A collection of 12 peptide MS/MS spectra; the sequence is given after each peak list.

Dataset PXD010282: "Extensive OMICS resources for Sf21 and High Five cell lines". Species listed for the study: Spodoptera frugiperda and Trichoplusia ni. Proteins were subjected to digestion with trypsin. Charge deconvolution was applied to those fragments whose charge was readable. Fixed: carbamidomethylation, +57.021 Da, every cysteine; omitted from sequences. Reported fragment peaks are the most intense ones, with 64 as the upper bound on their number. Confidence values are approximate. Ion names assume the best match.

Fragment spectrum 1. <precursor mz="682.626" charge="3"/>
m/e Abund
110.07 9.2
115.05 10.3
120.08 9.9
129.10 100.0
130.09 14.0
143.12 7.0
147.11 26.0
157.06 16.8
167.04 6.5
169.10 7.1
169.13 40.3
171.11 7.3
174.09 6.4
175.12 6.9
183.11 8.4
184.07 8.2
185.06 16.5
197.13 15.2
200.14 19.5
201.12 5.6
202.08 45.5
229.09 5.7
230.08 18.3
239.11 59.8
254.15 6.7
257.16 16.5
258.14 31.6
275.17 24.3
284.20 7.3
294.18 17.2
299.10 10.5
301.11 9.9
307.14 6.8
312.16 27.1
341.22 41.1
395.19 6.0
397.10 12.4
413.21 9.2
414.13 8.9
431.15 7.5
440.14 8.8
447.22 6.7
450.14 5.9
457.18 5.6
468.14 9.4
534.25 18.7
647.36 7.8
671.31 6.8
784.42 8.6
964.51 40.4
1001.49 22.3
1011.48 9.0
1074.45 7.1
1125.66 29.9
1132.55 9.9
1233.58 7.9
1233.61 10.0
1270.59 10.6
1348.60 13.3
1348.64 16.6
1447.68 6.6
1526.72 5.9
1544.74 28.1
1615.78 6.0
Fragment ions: 147.11 is y1 +K, 275.17 is y2 +Q, 447.22 is y4 +GD, 534.25 is y5 +S, 202.08 is b2 +SN, 431.15 is b4 +ND, 129.10 is y1-H2O, 130.09 is y1-NH3, 257.16 is y2-H2O, 258.14 is y2-NH3, 184.07 is b2-H2O, 185.06 is b2-NH3, 299.10 is b3-NH3, 414.13 is b4-NH3, 174.09 is a2, 301.11 is int(NDA), 312.16 is int(PVD), 110.07 is imm(H)
Potential peptides:
  SNNDAPVDTMGCHLSGDQK (fairly high)
PTMs: only the fixed ones; Monoisotopic mass: 2044.8579 Da; Matched intensity: 38%; Backbone bonds with an ion: 6 of 18; Stretches of unproven order: S1-N2, N3-D4, A5-L14, G16-D17

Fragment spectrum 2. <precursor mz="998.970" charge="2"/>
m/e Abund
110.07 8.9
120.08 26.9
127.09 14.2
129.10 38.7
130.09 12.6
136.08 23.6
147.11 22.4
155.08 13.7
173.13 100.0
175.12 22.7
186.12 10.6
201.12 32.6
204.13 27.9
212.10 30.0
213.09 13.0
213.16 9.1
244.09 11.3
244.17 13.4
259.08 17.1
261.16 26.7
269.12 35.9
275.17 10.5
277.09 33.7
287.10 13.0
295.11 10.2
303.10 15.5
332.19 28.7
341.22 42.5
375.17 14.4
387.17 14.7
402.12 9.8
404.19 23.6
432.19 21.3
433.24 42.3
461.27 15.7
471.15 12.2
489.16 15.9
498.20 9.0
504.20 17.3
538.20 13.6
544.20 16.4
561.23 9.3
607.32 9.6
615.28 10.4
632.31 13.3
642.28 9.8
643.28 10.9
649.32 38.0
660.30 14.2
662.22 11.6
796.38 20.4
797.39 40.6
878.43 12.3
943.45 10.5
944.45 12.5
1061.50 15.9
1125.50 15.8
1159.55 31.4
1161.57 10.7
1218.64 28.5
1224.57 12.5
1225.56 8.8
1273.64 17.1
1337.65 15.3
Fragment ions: 147.11 is y1 +K, 261.16 is y2 +N, 461.27 is y4 +TV, 1125.50 is y9, 1224.57 is y10 +V, 1337.65 is y11 +I, 155.08 is b2 +GP, 269.12 is b3 +N, 432.19 is b4 +Y, 561.23 is b5 +E, 660.30 is b6 +V, 129.10 is y1-H2O, 130.09 is y1-NH3, 1061.50 is y9-CH4SO, 1273.64 is y11-CH4SO, 544.20 is b5-NH3, 642.28 is b6-H2O, 643.28 is b6-NH3, 127.09 is a2, 404.19 is a4, 632.31 is a6, 375.17 is int(PNY), 136.08 is imm(Y)
Potential peptides:
  GPNYEVIVEDCM[Oxidation]LTVNK (high)
PTMs: oxidation on M12; Monoisotopic mass: 1995.9282 Da; Matched intensity: 33%; Backbone bonds with an ion: 10 of 16; Stretches of unproven order: G1-P2, E9-L13, T14-V15

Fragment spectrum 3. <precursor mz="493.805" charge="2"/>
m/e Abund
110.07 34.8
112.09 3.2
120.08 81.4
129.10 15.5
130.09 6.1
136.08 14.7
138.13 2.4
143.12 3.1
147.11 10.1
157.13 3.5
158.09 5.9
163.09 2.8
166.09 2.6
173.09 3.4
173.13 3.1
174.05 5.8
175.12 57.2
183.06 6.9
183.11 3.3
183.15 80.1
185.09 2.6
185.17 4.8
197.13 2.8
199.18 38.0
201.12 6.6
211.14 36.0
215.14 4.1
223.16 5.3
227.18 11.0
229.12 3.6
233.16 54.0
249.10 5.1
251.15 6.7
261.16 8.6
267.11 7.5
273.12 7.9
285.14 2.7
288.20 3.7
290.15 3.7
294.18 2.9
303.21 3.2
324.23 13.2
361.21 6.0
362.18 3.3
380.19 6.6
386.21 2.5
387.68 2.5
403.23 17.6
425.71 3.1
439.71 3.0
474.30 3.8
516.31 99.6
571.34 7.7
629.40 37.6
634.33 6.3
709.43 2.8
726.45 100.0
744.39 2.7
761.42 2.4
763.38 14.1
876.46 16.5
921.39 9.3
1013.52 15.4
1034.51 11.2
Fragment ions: 175.12 is y1 +R, 290.15 is y2 +D, 403.23 is y3 +I, 516.31 is y4 +L, 629.40 is y5 +I, 726.45 is y6 +P, 261.16 is b2 +LF, 158.09 is y1-NH3, 273.12 is y2-NH3, 386.21 is y3-NH3, 709.43 is y6-NH3, 233.16 is a2, 183.15 is int(PI-CO), 199.18 is int(IL-CO), 201.12 is int(ID-CO), 211.14 is int(PI), 227.18 is int(IL), 229.12 is int(ID), 324.23 is int(PIL), 112.09 is imm(R-NH3), 120.08 is imm(F)
Potential peptides:
  LFPILIDR (high)
PTMs: none; Monoisotopic mass: 985.5961 Da; Matched intensity: 70%; Backbone bonds with an ion: 6 of 7; Stretches of unproven order: L1-F2

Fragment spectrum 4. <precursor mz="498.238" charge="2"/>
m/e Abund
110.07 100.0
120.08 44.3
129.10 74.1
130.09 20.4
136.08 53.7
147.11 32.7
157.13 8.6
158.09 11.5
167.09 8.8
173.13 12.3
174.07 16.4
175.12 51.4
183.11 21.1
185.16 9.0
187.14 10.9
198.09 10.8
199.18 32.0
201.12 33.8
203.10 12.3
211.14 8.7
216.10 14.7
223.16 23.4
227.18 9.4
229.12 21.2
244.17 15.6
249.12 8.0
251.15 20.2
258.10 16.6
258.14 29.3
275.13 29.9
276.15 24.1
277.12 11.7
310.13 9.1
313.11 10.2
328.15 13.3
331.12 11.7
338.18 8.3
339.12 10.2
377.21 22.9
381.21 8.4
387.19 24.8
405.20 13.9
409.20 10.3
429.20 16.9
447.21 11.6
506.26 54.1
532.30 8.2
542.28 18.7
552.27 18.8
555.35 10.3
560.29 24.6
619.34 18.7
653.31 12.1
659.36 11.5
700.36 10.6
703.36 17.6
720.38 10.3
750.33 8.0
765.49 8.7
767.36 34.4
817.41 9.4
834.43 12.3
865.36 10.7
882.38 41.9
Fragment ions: 147.11 is y1 +K, 276.15 is y2 +E, 405.20 is y3 +E, 552.27 is y4 +F, 653.31 is y5 +T, 767.36 is y6 +N, 882.38 is y7 +D, 229.12 is b2 +ID, 129.10 is y1-H2O, 130.09 is y1-NH3, 258.14 is y2-H2O, 387.19 is y3-H2O, 750.33 is y6-NH3, 865.36 is y7-NH3, 201.12 is a2, 313.11 is int(DNT-H2O), 331.12 is int(DNT), 120.08 is imm(F)
Potential peptides:
  IDNTFEEK (high)
PTMs: none; Monoisotopic mass: 994.4607 Da; Matched intensity: 36%; Backbone bonds with an ion: 7 of 7; Stretches of unproven order: none

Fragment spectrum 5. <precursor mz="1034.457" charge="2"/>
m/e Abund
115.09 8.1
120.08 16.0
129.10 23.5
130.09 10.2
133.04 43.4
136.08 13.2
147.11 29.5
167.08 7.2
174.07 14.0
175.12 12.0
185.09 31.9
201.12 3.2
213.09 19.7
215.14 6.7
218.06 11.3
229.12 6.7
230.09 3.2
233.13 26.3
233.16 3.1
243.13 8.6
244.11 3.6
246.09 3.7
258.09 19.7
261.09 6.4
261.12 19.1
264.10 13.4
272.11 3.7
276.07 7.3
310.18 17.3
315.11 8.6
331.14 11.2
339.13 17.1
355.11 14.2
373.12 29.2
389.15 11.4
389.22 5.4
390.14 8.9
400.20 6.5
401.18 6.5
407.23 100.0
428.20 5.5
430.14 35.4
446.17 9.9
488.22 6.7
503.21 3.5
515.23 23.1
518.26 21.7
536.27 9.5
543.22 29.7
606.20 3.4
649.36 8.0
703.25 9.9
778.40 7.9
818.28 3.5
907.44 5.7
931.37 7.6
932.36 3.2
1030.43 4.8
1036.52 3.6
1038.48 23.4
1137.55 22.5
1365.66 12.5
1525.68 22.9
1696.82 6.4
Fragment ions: 147.11 is y1 +K, 310.18 is y2 +Y, 407.23 is y3 +P, 536.27 is y4 +E, 649.36 is y5 +L, 778.40 is y6 +E, 907.44 is y7 +E, 1038.48 is y8 +M, 1137.55 is y9 +V, 1365.66 is y11 +DI, 1525.68 is y12 +C, 213.09 is b2 +DP, 373.12 is b3 +C, 430.14 is b4 +G, 543.22 is b5 +L, 703.25 is b6 +C, 818.28 is b7 +D, 931.37 is b8 +I, 1030.43 is b9 +V, 129.10 is y1-H2O, 130.09 is y1-NH3, 389.22 is y3-H2O, 518.26 is y4-H2O, 355.11 is b3-H2O, 185.09 is a2, 515.23 is a5, 201.12 is int(DI-CO), 215.14 is int(EL-CO), 218.06 is int(CG), 229.12 is int(DI), 230.09 is int(PC-CO), 233.13 is int(PY-CO), 243.13 is int(EL), 258.09 is int(PC), 261.09 is int(ME), 261.12 is int(PY), 276.07 is int(CD), 315.11 is int(PCG), 331.14 is int(CGL), 389.15 is int(LCD), 390.14 is int(MEE), 428.20 is int(PCGL), 446.17 is int(GLCD), 488.22 is int(CDIV), 503.21 is int(MEEL), 133.04 is imm(C(cam)), 136.08 is imm(Y)
Potential peptides:
  DPCGLCDIVMEELEPYK (high)
PTMs: only the fixed ones; Monoisotopic mass: 2066.8999 Da; Matched intensity: 85%; Backbone bonds with an ion: 15 of 16; Protein match: acetyl-CoA C-acetyltransferase (LOC118276445, A0A2H1V442); Stretches of unproven order: D1-P2

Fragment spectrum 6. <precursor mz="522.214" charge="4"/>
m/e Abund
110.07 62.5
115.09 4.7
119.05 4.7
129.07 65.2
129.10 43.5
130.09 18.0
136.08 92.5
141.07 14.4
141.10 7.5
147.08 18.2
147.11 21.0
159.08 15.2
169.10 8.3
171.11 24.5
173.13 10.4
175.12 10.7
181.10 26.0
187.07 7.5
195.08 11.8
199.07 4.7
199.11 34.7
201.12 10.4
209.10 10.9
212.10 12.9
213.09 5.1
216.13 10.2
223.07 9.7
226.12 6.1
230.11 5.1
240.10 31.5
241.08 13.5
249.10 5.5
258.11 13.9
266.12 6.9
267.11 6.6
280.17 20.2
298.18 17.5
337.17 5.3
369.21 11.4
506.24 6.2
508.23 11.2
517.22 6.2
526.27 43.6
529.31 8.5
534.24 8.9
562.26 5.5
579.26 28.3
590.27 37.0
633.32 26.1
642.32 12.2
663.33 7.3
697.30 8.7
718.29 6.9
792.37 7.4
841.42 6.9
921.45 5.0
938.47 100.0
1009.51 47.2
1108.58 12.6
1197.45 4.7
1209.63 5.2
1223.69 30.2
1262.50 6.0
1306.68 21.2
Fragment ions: 175.12 is y1 +R, 590.27 is y5, 209.10 is b2 +AH, 337.17 is b3 +Q, 508.23 is b5 +GN, 579.26 is b6 +A, 526.27 is y5-CH4SO, 1197.45 is y10-H2O, 110.07 is imm(H), 136.08 is imm(Y)
Potential peptides:
  AHQGNAYEEDDEHPGM[Oxidation]NR (fairly high)
PTMs: oxidation on M16; Monoisotopic mass: 2084.8242 Da; Matched intensity: 26%; Backbone bonds with an ion: 6 of 17; Stretches of unproven order: A1-H2, G4-N5, Y7-H13, P14-N17

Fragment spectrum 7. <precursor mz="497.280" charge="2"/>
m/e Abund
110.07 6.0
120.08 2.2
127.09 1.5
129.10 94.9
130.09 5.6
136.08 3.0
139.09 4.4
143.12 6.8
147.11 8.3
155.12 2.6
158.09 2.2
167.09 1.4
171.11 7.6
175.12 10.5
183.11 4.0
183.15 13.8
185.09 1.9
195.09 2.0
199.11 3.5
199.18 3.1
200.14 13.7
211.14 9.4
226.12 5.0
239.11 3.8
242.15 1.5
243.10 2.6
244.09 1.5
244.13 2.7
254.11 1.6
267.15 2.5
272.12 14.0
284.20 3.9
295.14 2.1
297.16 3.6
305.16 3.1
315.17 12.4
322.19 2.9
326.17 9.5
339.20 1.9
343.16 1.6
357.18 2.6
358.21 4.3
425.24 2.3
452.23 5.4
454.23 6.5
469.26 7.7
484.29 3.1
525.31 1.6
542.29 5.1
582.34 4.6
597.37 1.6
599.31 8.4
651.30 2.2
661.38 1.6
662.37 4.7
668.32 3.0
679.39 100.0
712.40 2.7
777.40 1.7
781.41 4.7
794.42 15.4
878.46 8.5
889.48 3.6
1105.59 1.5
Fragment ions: 175.12 is y1 +R, 322.19 is y2 +F, 469.26 is y3 +F, 582.34 is y4 +I, 679.39 is y5 +P, 794.42 is y6 +D, 200.14 is b2 +AK, 315.17 is b3 +D, 525.31 is b5 +PI, 158.09 is y1-NH3, 305.16 is y2-NH3, 452.23 is y3-NH3, 662.37 is y5-NH3, 777.40 is y6-NH3, 183.11 is b2-NH3, 297.16 is b3-H2O, 183.15 is int(PI-CO), 211.14 is int(PI), 244.13 is int(KD), 267.15 is int(FF-CO), 295.14 is int(FF), 326.17 is int(DPI), 358.21 is int(PIF), 120.08 is imm(F)
Potential peptides:
  AKDPIFFR (high)
PTMs: none; Monoisotopic mass: 992.5444 Da; Matched intensity: 49%; Backbone bonds with an ion: 6 of 7; Stretches of unproven order: A1-K2

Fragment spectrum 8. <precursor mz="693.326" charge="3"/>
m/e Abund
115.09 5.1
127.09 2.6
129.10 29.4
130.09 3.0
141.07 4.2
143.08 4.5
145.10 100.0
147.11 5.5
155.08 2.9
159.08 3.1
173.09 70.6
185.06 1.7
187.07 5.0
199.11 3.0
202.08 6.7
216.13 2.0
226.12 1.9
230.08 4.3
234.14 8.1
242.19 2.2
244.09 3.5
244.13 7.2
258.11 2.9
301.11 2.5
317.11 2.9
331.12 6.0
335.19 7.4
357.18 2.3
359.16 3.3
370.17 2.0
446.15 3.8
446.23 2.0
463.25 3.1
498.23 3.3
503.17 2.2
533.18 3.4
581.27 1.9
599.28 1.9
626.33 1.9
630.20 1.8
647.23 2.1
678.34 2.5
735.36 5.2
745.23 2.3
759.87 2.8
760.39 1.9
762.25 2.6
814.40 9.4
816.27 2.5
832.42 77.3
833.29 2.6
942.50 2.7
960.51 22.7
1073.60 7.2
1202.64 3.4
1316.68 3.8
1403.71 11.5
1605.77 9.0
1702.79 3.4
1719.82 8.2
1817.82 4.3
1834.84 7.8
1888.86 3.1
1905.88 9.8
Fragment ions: 147.11 is y1 +K, 234.14 is y2 +S, 335.19 is y3 +T, 463.25 is y4 +Q, 678.34 is y6 +SQ, 735.36 is y7 +G, 832.42 is y8 +P, 960.51 is y9 +K, 1073.60 is y10 +I, 1202.64 is y11 +E, 1403.71 is y13 +NS, 759.87 is y14^2+ +D, 1605.77 is y15 +S, 1719.82 is y16 +N, 1834.84 is y17 +D, 1905.88 is y18 +A, 173.09 is b2 +TA, 244.13 is b3 +A, 359.16 is b4 +D, 129.10 is y1-H2O, 130.09 is y1-NH3, 446.23 is y4-NH3, 814.40 is y8-H2O, 942.50 is y9-H2O, 1702.79 is y16-NH3, 1817.82 is y17-NH3, 1888.86 is y18-NH3, 155.08 is b2-H2O, 226.12 is b3-H2O, 145.10 is a2, 216.13 is a3, 115.09 is int(AA-CO), 143.08 is int(AA), 159.08 is int(AD-CO), 187.07 is int(AD), 202.08 is int(NS), 230.08 is int(DN), 242.19 is int(IK), 258.11 is int(AAD), 301.11 is int(ADN), 317.11 is int(DNS), 331.12 is int(NSE), 370.17 is int(PGSQ), 446.15 is int(DNSE), 498.23 is int(PGSQQ), 599.28 is int(PGSQQT)
Potential peptides:
  TAADNSDNSEIKPGSQQTSK (high)
PTMs: none; Monoisotopic mass: 2076.9560 Da; Matched intensity: 91%; Backbone bonds with an ion: 16 of 19; Protein match: Uncharacterized protein C1orf131 (LOC118262630, A0A9R0CUR6); Stretches of unproven order: T1-A2, N8-S9, S15-Q16

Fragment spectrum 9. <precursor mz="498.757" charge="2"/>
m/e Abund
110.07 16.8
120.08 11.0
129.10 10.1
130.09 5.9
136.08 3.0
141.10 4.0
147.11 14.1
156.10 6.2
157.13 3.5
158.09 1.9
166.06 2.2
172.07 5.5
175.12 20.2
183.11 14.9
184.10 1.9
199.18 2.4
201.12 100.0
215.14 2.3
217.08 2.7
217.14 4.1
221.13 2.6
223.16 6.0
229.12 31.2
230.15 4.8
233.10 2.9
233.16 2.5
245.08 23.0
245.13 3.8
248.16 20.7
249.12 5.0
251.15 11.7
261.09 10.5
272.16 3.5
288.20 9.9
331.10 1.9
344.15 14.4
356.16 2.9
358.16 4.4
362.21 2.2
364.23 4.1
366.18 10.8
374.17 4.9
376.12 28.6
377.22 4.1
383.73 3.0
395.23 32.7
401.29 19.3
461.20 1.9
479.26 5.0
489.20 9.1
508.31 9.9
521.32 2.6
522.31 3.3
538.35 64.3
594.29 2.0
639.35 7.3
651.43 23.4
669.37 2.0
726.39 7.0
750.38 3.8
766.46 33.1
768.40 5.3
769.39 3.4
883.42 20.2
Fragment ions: 147.11 is y1 +K, 248.16 is y2 +T, 395.23 is y3 +F, 508.31 is y4 +I, 639.35 is y5 +M, 768.40 is y6 +E, 883.42 is y7 +D, 229.12 is b2 +ID, 358.16 is b3 +E, 489.20 is b4 +M, 129.10 is y1-H2O, 130.09 is y1-NH3, 230.15 is y2-H2O, 377.22 is y3-H2O, 750.38 is y6-H2O, 201.12 is a2, 461.20 is a4, 217.08 is int(DE-CO), 217.14 is int(MI-CO), 221.13 is int(FT-CO), 233.10 is int(EM-CO), 245.08 is int(DE), 245.13 is int(MI), 249.12 is int(FT), 261.09 is int(EM), 356.16 is int(EMI-H2O), 362.21 is int(IFT), 374.17 is int(EMI), 376.12 is int(DEM), 120.08 is imm(F)
Potential peptides:
  IDEMIFTK (high)
PTMs: none; Monoisotopic mass: 995.4998 Da; Matched intensity: 55%; Backbone bonds with an ion: 7 of 7; Protein match: Mitochondrial inner membrane protein OXA1L (LOC118274165, A0A2H1WF98); Stretches of unproven order: none

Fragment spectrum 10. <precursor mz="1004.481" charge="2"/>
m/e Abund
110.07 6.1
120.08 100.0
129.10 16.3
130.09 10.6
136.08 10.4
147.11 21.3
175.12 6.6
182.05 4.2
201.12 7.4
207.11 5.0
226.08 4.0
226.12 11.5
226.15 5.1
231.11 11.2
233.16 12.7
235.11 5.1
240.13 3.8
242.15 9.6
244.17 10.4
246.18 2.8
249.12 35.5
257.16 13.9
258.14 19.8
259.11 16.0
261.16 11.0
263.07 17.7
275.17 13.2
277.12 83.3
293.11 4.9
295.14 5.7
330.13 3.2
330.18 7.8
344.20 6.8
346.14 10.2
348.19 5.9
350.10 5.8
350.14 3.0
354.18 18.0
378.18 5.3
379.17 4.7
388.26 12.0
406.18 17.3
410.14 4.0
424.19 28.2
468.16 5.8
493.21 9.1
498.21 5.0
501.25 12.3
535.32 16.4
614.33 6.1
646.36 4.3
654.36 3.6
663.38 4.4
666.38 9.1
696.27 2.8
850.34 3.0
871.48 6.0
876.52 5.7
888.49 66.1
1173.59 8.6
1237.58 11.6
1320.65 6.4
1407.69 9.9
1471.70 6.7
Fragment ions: 147.11 is y1 +K, 275.17 is y2 +Q, 388.26 is y3 +I, 535.32 is y4 +F, 663.38 is y5 +Q, 888.49 is y7 +PQ, 1237.58 is y10 +SM[Oxidation]D, 277.12 is b2 +EF, 424.19 is b3 +F, 129.10 is y1-H2O, 130.09 is y1-NH3, 257.16 is y2-H2O, 258.14 is y2-NH3, 646.36 is y5-NH3, 871.48 is y7-NH3, 1173.59 is y10-CH4SO, 1320.65 is y11-CH4SO, 1407.69 is y12-CH4SO, 259.11 is b2-H2O, 406.18 is b3-H2O, 249.12 is a2, 201.12 is int(LS), 207.11 is int(SF-CO), 226.12 is int(PQ), 233.16 is int(FL-CO), 235.11 is int(SF), 242.15 is int(IQ), 261.16 is int(FL), 263.07 is int(M[Oxidation]D), 295.14 is int(FF), 330.18 is int(FLS-H2O), 348.19 is int(FLS), 350.10 is int(SM[Oxidation]D), 354.18 is int(PQQ), 501.25 is int(PQQF), 614.33 is int(PQQFI), 120.08 is imm(F)
Potential peptides:
  EFFLSFSM[Oxidation]DPQQFIQK (high)
PTMs: oxidation on M8; Monoisotopic mass: 2006.9448 Da; Matched intensity: 81%; Backbone bonds with an ion: 9 of 15; Stretches of unproven order: E1-F2, L4-F6, S7-D9, P10-Q11

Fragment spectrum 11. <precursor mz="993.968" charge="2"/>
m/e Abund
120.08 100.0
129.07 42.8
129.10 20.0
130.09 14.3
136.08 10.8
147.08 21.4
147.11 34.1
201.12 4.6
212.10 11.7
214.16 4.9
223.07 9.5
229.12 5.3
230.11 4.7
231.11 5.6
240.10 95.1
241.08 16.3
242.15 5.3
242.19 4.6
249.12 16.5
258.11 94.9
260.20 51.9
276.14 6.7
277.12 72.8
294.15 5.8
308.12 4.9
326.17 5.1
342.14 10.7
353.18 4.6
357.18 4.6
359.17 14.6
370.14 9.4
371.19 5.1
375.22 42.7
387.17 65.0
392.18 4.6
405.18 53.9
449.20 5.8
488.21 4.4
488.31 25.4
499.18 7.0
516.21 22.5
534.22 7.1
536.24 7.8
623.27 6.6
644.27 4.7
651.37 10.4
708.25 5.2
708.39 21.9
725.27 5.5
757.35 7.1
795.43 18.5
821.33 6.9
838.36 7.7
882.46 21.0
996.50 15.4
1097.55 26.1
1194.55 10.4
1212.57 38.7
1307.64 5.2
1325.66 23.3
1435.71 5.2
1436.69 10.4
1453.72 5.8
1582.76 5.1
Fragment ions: 147.11 is y1 +K, 260.20 is y2 +L, 375.22 is y3 +D, 488.31 is y4 +I, 651.37 is y5 +Y, 708.39 is y6 +G, 795.43 is y7 +S, 882.46 is y8 +S, 996.50 is y9 +N, 1097.55 is y10 +T, 1212.57 is y11 +D, 1325.66 is y12 +L, 1453.72 is y13 +Q, 1582.76 is y14 +E, 258.11 is b2 +EQ, 405.18 is b3 +F, 534.22 is b4 +E, 129.10 is y1-H2O, 130.09 is y1-NH3, 242.19 is y2-H2O, 1194.55 is y11-H2O, 1307.64 is y12-H2O, 1435.71 is y13-H2O, 1436.69 is y13-NH3, 240.10 is b2-H2O, 241.08 is b2-NH3, 387.17 is b3-H2O, 516.21 is b4-H2O, 644.27 is b5-H2O, 757.35 is b6-H2O, 230.11 is a2, 201.12 is int(LD-CO), 214.16 is int(QL-CO), 229.12 is int(LD), 242.15 is int(QL), 249.12 is int(FE-CO), 276.14 is int(QF), 277.12 is int(FE), 308.12 is int(SGY), 353.18 is int(EQL-H2O), 357.18 is int(QLD), 371.19 is int(EQL), 392.18 is int(YID), 449.20 is int(GYID), 120.08 is imm(F), 136.08 is imm(Y)
Potential peptides:
  EQFEQLDTNSSGYIDLK (high)
PTMs: none; Monoisotopic mass: 1985.9218 Da; Matched intensity: 85%; Backbone bonds with an ion: 15 of 16; Protein match: Plastin-2 (LOC118280711, A0A9R0DXQ2); Stretches of unproven order: E1-Q2

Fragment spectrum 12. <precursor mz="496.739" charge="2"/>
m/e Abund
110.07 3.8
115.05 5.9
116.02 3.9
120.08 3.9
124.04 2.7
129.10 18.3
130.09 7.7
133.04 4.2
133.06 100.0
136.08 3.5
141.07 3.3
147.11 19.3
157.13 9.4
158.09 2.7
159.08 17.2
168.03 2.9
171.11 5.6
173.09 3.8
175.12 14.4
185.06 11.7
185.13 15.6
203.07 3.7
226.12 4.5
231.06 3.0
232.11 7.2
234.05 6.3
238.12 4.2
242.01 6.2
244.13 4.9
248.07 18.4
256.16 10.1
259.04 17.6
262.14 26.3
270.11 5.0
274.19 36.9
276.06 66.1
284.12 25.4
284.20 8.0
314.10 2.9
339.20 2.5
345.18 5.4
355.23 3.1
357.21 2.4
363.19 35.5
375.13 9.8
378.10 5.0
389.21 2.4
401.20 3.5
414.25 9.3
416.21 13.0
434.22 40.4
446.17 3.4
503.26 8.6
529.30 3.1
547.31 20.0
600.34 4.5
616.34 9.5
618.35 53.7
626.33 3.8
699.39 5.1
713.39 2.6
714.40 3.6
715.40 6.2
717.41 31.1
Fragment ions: 147.11 is y1 +K, 262.14 is y2 +D, 363.19 is y3 +T, 434.22 is y4 +A, 547.31 is y5 +I, 618.35 is y6 +A, 717.41 is y7 +V, 276.06 is b2 +DC, 375.13 is b3 +V, 446.17 is b4 +A, 129.10 is y1-H2O, 130.09 is y1-NH3, 244.13 is y2-H2O, 345.18 is y3-H2O, 416.21 is y4-H2O, 529.30 is y5-H2O, 600.34 is y6-H2O, 248.07 is a2, 157.13 is int(AI-CO), 171.11 is int(VA), 173.09 is int(AT), 185.13 is int(AI), 256.16 is int(AIA), 284.20 is int(VAI), 355.23 is int(VAIA), 357.21 is int(AIAT), 401.20 is int(IATD), 133.04 is imm(C(cam))
Potential peptides:
  DCVAIATDK (high)
PTMs: only the fixed ones; Monoisotopic mass: 991.4644 Da; Matched intensity: 56%; Backbone bonds with an ion: 7 of 8; Stretches of unproven order: D1-C2